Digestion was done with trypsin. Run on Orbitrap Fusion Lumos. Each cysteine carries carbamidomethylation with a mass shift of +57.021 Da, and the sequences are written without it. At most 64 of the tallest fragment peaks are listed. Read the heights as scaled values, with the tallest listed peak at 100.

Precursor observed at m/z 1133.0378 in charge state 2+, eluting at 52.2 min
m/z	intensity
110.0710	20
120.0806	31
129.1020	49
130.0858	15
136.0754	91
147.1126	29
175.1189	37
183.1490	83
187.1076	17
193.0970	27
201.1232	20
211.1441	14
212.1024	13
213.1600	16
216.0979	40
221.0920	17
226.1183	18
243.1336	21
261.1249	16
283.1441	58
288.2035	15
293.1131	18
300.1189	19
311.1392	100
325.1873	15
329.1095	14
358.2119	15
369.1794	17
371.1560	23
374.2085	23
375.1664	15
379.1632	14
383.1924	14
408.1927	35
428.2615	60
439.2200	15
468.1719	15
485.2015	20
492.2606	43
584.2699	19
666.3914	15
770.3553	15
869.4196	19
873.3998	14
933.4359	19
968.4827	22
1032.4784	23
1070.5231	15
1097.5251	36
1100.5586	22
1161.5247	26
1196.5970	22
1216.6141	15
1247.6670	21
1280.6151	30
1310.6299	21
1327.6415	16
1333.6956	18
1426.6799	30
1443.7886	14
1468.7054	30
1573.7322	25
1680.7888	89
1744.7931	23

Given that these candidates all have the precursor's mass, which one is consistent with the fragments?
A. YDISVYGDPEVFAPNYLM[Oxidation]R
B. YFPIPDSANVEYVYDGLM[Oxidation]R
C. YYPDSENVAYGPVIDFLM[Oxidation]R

B; YFPIPDSANVEYVYDGLM[Oxidation]R.

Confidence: 90%
Identified fragments: 120.0806: F immonium | 136.0754: Y immonium | 175.1189: y1 | 283.1441: a2 | 300.1189: PDS internal | 311.1392: b2 | 358.2119: FPI internal | 371.1560: PDSA internal | 408.1927: b3 | 428.2615: y4-CH4SO | 485.2015: PDSAN internal | 492.2606: y4 | 584.2699: PDSANV internal | 770.3553: y6 | 869.4196: y7 | 968.4827: y8-CH4SO | 1032.4784: y8 | 1097.5251: y9-CH4SO | 1161.5247: y9 | 1196.5970: y10-CH4SO | 1468.7054: y13-CH4SO | 1680.7888: y15-CH4SO | 1744.7931: y15